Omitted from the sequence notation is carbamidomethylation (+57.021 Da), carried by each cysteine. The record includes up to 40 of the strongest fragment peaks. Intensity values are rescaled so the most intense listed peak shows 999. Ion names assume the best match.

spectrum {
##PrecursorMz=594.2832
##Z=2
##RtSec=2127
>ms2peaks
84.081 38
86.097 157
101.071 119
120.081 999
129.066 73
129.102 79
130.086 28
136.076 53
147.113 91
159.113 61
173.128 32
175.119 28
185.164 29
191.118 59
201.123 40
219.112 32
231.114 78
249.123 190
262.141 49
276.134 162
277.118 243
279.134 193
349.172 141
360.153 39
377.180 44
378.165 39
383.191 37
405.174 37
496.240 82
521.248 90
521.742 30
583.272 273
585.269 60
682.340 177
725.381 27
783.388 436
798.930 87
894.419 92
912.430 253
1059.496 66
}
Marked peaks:
147.11 y1+ +K
262.14 y2+ +D
349.17 y3+ +S
496.24 y4+ +F
583.27 y5+ +S
682.34 y6+ +V
783.39 y7+ +T
912.43 y8+ +E
1059.50 y9+ +F
129.07 b2+ +GA
276.13 b3+ +F
405.17 b4+ +E
129.10 y1-H2O+
130.09 y1-NH3+
383.19 y7-H2O++
894.42 y8-H2O+
521.25 y9-H2O++
521.74 y9-NH3++
101.07 a2+
377.18 a4+
173.13 int. TV-CO
191.12 int. AF-CO
201.12 int. TV
219.11 int. AF
249.12 int. FE-CO
277.12 int. FE
360.15 int. FET-H2O
378.17 int. FET
84.08 imm K-NH3
120.08 imm F
Proposed peptide: GAFETVSFSDK
ID confidence: confident
Other contenders: nothing close
Calculated mass: 1186.5506 Da | Error: +1.0 ppm | Bonds covered: 9 of 10 | Species: Psylliodes chrysocephalus | Order not shown by the fragments: G1-A2

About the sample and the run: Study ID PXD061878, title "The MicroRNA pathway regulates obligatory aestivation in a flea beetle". Organism of origin: Psylliodes chrysocephalus. Digestion: trypsin. Fragmentation by HCD; spectra measured on Q Exactive.